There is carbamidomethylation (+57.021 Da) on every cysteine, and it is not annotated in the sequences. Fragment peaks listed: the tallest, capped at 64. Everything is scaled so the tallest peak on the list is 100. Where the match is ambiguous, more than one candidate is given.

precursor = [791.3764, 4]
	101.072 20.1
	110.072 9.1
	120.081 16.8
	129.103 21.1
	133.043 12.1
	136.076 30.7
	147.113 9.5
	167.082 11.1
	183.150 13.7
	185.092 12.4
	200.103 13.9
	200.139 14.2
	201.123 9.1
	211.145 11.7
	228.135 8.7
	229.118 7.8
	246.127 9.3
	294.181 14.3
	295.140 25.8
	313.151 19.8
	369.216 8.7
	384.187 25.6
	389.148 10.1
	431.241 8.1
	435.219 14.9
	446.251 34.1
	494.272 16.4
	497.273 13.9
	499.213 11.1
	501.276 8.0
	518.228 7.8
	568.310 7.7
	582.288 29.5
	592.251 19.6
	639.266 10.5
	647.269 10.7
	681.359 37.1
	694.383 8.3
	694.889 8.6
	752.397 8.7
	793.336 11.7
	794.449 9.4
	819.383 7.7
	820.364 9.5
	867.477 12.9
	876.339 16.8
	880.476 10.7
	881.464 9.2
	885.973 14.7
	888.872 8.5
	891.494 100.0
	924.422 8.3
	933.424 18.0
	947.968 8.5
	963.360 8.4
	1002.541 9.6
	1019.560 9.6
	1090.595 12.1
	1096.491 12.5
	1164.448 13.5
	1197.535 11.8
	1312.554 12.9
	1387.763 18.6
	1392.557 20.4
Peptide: TPSTMENDSSNLDPSQAPSLAQPLVFSNSK [0.99]
Modifications: none; Chemical formula: C133H212N36O51S; Cleavages seen: 14 of 29; Protein: Ubiquitin-associated protein 2-like (UBAP2L, Q14157); Position in protein: 291-320; Protein's organism: Homo sapiens; Measured neutral mass: 3161.476 Da; Stretches of unproven order: T1-M5, N7-D8, S9-N11, L12-D13, P14-A17, P18-L20, S27-S29
Annotated peaks: {"147.113": "y1 +K", "435.219": "y4 +SNS", "582.288": "y5 +F", "681.359": "y6 +V", "794.449": "y7 +L", "891.494": "y8 +P", "446.251": "y8++", "1019.560": "y9 +Q", "1090.595": "y10 +A", "1387.763": "y13 +PSL", "694.383": "y13++", "885.973": "y17++", "518.228": "b5", "647.269": "b6 +E", "876.339": "b8 +ND", "1164.448": "b11 +SSN", "1392.557": "b13 +LD", "129.103": "y1-H2O", "501.276": "y9-H2O++", "167.082": "int PS-H2O", "183.150": "int PL-CO", "185.092": "int PS", "200.103": "int QA", "200.139": "int NL-CO", "201.123": "int SL", "211.145": "int PL", "228.135": "int NL", "229.118": "int LD", "295.140": "int PSQ-H2O", "313.151": "int PSQ", "369.216": "int APSL", "384.187": "int PSQA", "497.273": "int PSLAQ", "101.072": "Q immonium", "120.081": "F immonium", "694.889": "y13++ iso1"}

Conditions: Source organism: Homo sapiens. The sample: strain: HEK293T; medium: DMEM with 10% fetal calf serum and 2 mM glutamine; method: Q Exactive, HCD, label-free. Protein digestion was performed with trypsin. Fragmentation was done with HCD.